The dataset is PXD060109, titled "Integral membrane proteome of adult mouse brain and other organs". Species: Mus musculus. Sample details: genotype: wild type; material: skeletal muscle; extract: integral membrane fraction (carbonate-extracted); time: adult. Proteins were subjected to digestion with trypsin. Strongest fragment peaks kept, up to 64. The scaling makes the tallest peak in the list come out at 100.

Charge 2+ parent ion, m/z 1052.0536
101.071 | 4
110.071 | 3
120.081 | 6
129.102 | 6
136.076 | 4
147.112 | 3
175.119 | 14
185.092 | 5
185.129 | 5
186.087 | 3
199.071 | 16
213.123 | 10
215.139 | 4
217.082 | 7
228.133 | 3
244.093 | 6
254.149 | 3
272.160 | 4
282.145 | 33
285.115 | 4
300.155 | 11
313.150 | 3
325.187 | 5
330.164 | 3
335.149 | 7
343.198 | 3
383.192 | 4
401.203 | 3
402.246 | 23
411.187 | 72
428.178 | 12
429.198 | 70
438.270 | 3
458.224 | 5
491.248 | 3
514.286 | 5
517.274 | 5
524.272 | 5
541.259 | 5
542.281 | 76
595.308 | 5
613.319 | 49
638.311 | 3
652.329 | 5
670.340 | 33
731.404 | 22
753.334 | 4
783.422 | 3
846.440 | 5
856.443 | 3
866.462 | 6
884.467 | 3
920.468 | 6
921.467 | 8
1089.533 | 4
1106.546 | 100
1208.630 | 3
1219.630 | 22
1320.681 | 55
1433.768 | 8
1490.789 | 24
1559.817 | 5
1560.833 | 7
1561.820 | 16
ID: [Formyl]-ALSEIAGITLPYDTLDQVR - 0.85
PTMs: formylation on the N-terminus; Formula: C93H151N23O32; Matched intensity: 86%; Species: Mus musculus; Observed mass: 2102.093 Da; Residues whose order the peaks leave open: A1-L2, P11-D13, T14-L15, Q17-V18
Peak identities:
101.071 | 4 (imm. Q)
110.071 | 3 (?)
120.081 | 6 (?)
129.102 | 6 (?)
136.076 | 4 (imm. Y)
147.112 | 3 (?)
175.119 | 14 (y1)
185.092 | 5 (?)
185.129 | 5 (a2)
186.087 | 3 (?)
199.071 | 16 (internal SE-H2O)
213.123 | 10 (b2)
215.139 | 4 (internal IT)
217.082 | 7 (internal SE)
228.133 | 3 (internal QV)
244.093 | 6 (internal DQ)
254.149 | 3 (?)
272.160 | 4 (a3)
282.145 | 33 (b3-H2O)
285.115 | 4 (?)
300.155 | 11 (b3)
313.150 | 3 (?)
325.187 | 5 (?)
330.164 | 3 (internal LSE)
335.149 | 7 (?)
343.198 | 3 (internal AGIT)
383.192 | 4 (?)
401.203 | 3 (a4)
402.246 | 23 (y3)
411.187 | 72 (b4-H2O)
428.178 | 12 (?)
429.198 | 70 (b4)
438.270 | 3 (?)
458.224 | 5 (internal TLDQ)
491.248 | 3 (?)
514.286 | 5 (a5)
517.274 | 5 (y4)
524.272 | 5 (b5-H2O)
541.259 | 5 (?)
542.281 | 76 (b5)
595.308 | 5 (b6-H2O)
613.319 | 49 (b6)
638.311 | 3 (?)
652.329 | 5 (b7-H2O)
670.340 | 33 (b7)
731.404 | 22 (y6)
753.334 | 4 (?)
783.422 | 3 (b8)
846.440 | 5 (?)
856.443 | 3 (?)
866.462 | 6 (b9-H2O)
884.467 | 3 (b9)
920.468 | 6 (?)
921.467 | 8 (?)
1089.533 | 4 (?)
1106.546 | 100 (y9)
1208.630 | 3 (?)
1219.630 | 22 (y10)
1320.681 | 55 (y11)
1433.768 | 8 (y12)
1490.789 | 24 (y13)
1559.817 | 5 (?)
1560.833 | 7 (?)
1561.820 | 16 (y14)